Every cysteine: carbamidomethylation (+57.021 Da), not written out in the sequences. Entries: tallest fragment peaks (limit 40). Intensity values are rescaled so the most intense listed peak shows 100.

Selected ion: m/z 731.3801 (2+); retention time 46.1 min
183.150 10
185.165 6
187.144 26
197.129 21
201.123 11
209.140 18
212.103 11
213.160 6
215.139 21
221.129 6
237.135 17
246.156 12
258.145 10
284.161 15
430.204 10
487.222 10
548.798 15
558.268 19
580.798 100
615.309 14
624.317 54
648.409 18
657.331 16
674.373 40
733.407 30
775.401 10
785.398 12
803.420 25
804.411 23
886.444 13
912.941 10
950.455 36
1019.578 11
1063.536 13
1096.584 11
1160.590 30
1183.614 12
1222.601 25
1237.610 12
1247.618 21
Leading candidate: ITSPLM[Oxidation]EPSSIE[Methyl]K [0.30]
Ions assigned: 187.144 -> a2, 197.129 -> b2-H2O, 201.123 -> int. SI, 215.139 -> b2, 284.161 -> b3-H2O, 487.222 -> int. PLM[Oxidation]E, 548.798 -> y10-CH4SO++, 580.798 -> y10++, 615.309 -> y11-H2O++, 624.317 -> y11++, 674.373 -> y6, 785.398 -> y7-H2O, 803.420 -> y7, 950.455 -> y8, 1063.536 -> y9, 1096.584 -> y10-CH4SO, 1160.590 -> y10, 1247.618 -> y11

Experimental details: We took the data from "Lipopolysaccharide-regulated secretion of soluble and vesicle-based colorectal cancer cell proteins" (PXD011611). The sample is from Homo sapiens. Sample conditions: health: colorectal cancer. The proteins had been digested by trypsin. Instrument used: Q Exactive. Fragmentation used: HCD.